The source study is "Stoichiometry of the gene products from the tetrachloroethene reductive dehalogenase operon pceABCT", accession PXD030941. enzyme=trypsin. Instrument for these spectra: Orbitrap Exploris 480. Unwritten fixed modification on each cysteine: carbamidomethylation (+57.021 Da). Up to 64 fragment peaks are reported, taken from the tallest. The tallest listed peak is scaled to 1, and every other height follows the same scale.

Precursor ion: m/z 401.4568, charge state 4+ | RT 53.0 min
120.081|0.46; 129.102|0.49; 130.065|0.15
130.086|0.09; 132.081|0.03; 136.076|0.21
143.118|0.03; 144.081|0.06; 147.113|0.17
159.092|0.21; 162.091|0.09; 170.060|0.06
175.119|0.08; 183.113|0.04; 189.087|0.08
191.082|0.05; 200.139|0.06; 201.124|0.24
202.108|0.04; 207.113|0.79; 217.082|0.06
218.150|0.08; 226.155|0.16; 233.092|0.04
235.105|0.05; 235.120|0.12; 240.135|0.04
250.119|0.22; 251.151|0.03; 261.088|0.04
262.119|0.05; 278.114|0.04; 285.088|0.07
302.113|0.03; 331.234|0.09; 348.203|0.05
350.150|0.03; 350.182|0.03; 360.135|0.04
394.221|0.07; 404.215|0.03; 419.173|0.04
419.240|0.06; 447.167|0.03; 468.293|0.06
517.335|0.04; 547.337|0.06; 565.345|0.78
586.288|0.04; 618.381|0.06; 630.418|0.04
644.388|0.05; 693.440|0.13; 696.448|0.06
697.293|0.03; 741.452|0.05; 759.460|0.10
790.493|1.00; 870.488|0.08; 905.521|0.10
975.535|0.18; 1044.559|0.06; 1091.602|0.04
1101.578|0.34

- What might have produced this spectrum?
  - SFNYWDPKPHLAK (confidence 99%)

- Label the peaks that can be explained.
  120.081: F immonium | 129.102: y1-H2O | 130.086: y1-NH3 | 136.076: Y immonium | 147.113: y1 | 159.092: W immonium | 200.139: y2-H2O | 201.124: y2-NH3 | 207.113: a2 | 218.150: y2 | 226.155: int(PK) | 235.105: b2 | 235.120: int(PH) | 250.119: int(NY-CO) | 251.151: int(HL) | 262.119: int(FN) | 278.114: int(NY) | 302.113: int(WD) | 331.234: y3 | 348.203: int(PHL) | 350.150: int(YW) | 419.240: int(PHLA) | 468.293: y4 | 565.345: y5 | 644.388: int(PKPHLA) | 693.440: y6 | 790.493: y7 | 905.521: y8 | 1091.602: y9

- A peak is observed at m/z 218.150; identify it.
  m/z 218.150 corresponds to y2, i.e. the last 2 residues (AK), charge 1+.

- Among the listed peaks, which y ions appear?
  y1, y2, y3, y4, y5, y6, y7, y8 and y9.

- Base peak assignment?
  The peak at m/z 790.493 belongs to y7, i.e. the last 7 residues (PKPHLAK), charge 1+.